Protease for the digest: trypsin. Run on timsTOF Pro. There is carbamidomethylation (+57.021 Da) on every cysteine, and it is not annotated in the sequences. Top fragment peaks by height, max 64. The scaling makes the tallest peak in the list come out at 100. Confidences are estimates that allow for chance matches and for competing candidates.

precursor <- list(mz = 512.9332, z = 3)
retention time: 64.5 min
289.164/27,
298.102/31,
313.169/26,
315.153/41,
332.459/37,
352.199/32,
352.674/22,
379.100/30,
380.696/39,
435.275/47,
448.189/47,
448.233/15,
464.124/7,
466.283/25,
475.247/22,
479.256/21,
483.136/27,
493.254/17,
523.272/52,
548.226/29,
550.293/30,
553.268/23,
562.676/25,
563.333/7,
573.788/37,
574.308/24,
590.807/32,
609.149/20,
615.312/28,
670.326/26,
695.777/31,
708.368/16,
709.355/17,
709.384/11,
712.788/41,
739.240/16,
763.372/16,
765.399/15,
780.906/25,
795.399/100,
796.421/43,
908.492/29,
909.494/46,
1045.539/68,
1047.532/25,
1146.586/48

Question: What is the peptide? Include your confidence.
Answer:
1. YNLTHLSTGDIFR (high, 99%)

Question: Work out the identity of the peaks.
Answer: 435.275 [y3] | 550.293 [y4] | 708.368 [y6] | 795.399 [y7] | 908.492 [y8] | 1045.539 [y9] | 523.272 [y9^2] | 1146.586 [y10] | 573.788 [y10^2] | 315.153 [b5^2] | 352.199 [int. LTH]

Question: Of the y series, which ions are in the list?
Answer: y3, y4, y6, y7, y8, y9 and y10.

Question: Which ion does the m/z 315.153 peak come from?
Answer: m/z 315.153 = b5^2; the first 5 residues (YNLTH), charge 2+.

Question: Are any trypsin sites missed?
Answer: Zero.